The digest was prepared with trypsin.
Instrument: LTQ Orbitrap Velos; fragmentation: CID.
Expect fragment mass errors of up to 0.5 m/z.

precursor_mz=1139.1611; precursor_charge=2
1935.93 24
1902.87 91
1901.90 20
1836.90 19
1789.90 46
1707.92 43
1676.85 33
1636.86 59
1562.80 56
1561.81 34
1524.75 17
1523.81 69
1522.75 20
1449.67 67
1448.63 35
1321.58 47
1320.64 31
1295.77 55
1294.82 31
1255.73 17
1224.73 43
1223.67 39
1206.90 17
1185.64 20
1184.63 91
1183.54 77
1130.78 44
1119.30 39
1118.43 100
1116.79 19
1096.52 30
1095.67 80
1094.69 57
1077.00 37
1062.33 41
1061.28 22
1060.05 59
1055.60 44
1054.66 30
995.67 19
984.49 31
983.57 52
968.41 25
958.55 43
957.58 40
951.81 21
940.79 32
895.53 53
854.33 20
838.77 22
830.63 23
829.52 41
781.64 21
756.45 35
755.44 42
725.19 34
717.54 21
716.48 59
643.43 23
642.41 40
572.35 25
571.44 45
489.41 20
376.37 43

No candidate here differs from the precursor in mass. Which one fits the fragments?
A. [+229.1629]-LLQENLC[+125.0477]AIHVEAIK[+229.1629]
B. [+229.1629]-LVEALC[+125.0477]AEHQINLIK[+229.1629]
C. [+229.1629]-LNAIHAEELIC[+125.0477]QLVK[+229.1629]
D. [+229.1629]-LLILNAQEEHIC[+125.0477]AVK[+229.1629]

B fits best. Ion types: b and y; matched: 6 for A, 25 for B, 9 for C and 5 for D.

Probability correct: 0.99
Labelled peaks: b8 = 1183.54 | y4 = 716.48 | y7 = 1094.69 | b6 = 983.57 | b3 = 571.44 | y1 = 376.37 | b5 = 755.44 | y5 = 829.52 | y6 = 957.58 | b4 = 642.41 | y8 = 1223.67 | b10 = 1448.63 | b11 = 1561.81 | b6 iso1 = 984.49 | b9 = 1320.64 | y9 = 1294.82 | b7 = 1054.66 | y14^2 = 968.41 | y5 iso1 = 830.63 | b12^2 = 838.77 | b11^2 = 781.64 | y4 iso1 = 717.54 | b14^2 = 951.81 | y12^2 = 854.33 | y10 = 1522.75 | y2 = 489.41 | b14 = 1901.90